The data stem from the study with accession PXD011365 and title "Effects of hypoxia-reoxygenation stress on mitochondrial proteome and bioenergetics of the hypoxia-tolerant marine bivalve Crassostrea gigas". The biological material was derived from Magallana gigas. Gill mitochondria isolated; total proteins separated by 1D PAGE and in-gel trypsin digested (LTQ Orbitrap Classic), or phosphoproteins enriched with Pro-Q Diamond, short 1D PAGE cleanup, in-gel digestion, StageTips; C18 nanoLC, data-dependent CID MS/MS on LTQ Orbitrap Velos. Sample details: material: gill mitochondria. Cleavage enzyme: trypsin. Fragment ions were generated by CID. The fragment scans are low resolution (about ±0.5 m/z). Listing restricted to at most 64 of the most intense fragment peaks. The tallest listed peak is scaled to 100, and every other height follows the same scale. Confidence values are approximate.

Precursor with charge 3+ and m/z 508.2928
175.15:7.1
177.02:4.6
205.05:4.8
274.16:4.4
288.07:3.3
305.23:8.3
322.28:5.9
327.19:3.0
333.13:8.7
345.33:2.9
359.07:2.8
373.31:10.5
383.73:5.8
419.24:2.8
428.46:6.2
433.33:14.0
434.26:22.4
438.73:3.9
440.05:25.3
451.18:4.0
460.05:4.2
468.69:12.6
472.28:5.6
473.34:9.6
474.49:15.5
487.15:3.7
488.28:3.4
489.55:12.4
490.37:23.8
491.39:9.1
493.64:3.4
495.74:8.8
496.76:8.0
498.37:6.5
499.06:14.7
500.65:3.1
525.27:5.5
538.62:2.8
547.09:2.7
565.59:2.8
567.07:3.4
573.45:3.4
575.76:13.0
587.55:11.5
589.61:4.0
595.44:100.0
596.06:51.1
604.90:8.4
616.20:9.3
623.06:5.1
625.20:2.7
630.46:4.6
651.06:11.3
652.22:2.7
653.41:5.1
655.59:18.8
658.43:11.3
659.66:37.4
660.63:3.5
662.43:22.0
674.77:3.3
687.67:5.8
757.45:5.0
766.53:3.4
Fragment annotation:
- 175.15: y(1)
- 274.16: y(2)
- 373.31: y(3)
- 474.49: y(4)
- 587.55: y(5)
- 658.43: y(6)
- 757.45: y(7)
- 662.43: y(12)^2+
- 653.41: b(6)
- 766.53: b(7)
- 433.33: b(8)^2+
- 468.69: b(9)^2+
- 575.76: b(11)^2+
Suggested sequence: QANNPQLVAITVVR, 0.90
Calculated mass: 1521.8627 Da
Mass error: -4.0 ppm
Intensity explained: 21%
Bond coverage: 9 of 13
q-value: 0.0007